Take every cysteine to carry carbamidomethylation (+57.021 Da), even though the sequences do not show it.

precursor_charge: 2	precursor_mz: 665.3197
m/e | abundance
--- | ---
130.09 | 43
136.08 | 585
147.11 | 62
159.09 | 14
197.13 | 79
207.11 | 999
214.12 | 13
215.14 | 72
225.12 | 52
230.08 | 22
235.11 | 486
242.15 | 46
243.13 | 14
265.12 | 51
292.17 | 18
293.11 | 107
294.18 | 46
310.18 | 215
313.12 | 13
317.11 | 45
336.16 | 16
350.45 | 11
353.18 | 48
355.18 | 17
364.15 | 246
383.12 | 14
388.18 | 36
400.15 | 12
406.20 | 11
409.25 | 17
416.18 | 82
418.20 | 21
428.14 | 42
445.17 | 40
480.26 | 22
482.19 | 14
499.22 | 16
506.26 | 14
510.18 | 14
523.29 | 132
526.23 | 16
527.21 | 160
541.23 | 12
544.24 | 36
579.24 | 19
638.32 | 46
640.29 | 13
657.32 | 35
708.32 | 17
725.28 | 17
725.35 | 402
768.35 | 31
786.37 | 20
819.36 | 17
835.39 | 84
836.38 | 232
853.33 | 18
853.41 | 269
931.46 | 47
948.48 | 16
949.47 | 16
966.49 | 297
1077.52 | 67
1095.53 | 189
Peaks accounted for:
207.11,a2
136.08,Y immonium
235.11,b2
725.35,y6
966.49,y8
853.41,y7
364.15,b3
836.38,y7-NH3
310.18,y2
1095.53,y9
523.29,y4
293.11,internal YE
835.39,y7-H2O
416.18,internal SDNV
215.14,internal EL-CO
1077.52,y9-H2O
147.11,y1
225.12,internal EL-H2O
265.12,internal YE-CO
638.32,y5
242.15,internal LQ
317.11,internal SDN
130.09,y1-NH3
445.17,internal QSDN
230.08,internal DN
418.20,y7-H2O^2
292.17,y2-H2O
409.25,y3
708.32,y6-NH3
336.16,a3
949.47,y8-NH3
948.48,y8-H2O
243.13,internal EL
506.26,y4-NH3
214.12,internal NV
406.20,internal YEL
Best candidate: AYELQSDNVYK [almost certain]
Modified residues: none | Calculated monoisotopic mass: 1328.6248 Da | Matched intensity: 86% | Bonds covered: 9 of 10 | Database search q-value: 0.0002 | Source protein: Nebulin (Neb, A0A571BF58) | Position in protein: 4342-4352 | Order not shown by the fragments: A1-Y2

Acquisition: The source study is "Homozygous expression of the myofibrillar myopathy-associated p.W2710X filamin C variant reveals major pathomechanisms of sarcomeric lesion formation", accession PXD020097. Origin (species): Mus musculus. Sample conditions: material: soleus muscle fiber sarcoplasm, laser-microdissected; extract: tryptic digest. The proteins underwent trypsin digestion. The data come from Q Exactive.